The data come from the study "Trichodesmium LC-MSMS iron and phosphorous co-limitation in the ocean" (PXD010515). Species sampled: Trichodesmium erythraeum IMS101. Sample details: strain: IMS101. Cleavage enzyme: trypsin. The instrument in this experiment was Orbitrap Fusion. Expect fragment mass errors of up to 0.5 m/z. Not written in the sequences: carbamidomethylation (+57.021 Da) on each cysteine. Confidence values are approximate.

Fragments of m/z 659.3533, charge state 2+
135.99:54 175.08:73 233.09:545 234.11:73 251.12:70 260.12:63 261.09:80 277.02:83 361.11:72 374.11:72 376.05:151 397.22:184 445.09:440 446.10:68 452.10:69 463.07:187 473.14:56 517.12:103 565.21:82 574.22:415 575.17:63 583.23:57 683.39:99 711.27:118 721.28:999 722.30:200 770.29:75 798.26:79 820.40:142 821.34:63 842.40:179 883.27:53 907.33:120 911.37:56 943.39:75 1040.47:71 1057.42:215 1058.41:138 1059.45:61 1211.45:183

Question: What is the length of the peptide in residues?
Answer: It has 11 residues.

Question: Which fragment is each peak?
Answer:
y2 +LK 260.12
y3 +H 397.22
y6 +SNI 711.27
y7 +M 842.40
y8 +T 943.39
y9 +N 1057.42
b2 +FI 261.09
y8-H2O++ 463.07
a2 233.09

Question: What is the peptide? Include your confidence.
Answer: FINTMSNIHLK
Match confidence: secure, 99%

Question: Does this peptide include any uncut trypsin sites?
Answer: Missed sites: 0.

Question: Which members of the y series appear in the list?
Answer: y2, y3, y6, y7, y8 and y9.

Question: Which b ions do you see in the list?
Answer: b2.